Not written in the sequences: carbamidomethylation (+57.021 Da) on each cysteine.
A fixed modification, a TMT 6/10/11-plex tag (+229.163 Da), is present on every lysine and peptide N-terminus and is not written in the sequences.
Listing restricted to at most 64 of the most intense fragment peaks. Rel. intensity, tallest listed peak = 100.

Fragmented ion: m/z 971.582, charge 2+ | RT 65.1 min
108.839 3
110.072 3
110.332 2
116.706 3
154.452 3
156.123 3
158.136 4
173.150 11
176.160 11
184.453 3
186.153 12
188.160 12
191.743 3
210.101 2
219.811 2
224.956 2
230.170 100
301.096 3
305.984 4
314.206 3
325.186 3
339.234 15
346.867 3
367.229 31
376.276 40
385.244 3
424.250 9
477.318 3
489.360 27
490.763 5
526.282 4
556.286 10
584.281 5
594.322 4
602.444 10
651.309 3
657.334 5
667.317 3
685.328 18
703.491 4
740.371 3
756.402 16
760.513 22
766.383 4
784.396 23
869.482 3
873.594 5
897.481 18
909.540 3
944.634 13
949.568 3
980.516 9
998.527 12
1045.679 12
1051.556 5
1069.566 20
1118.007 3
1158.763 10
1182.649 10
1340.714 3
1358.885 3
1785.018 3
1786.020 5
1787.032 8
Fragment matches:
376.276 y1 +K
489.360 y2 +L
602.444 y3 +I
703.491 y4 +T
760.513 y5 +G
873.594 y6 +L
944.634 y7 +A
1045.679 y8 +T
1158.763 y9 +L
1358.885 y11 +TV
367.229 b1 +H
424.250 b2 +G
584.281 b3 +C
685.328 b4 +T
784.396 b5 +V
897.481 b6 +L
998.527 b7 +T
1069.566 b8 +A
1182.649 b9 +L
1340.714 b11 +GT
667.317 b4-H2O
766.383 b5-H2O
980.516 b7-H2O
490.763 b7-H2O++
1051.556 b8-H2O
526.282 b8-H2O++
339.234 a1
556.286 a3
657.334 a4
756.402 a5
869.482 a6
314.206 int. TVL
385.244 int. VLTA
110.072 imm(H)
230.170 whole tag
Proposed peptide: HGCTVLTALGTILK
Certainty: almost certain, 99%
Mods: only the fixed ones | Theoretical neutral mass: 1941.1487 Da | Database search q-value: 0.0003 | Protein: Myoglobin (Mb, P04247) | Taxon: Mus musculus | Precursor neutral mass: 1941.149 Da | Residues the ladder does not order: none

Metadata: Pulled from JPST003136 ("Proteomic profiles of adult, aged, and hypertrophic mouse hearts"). The sample was taken from Mus musculus. Proteins were proteolysed with trypsin. The instrument was Q Exactive, and the fragmentation method was HCD.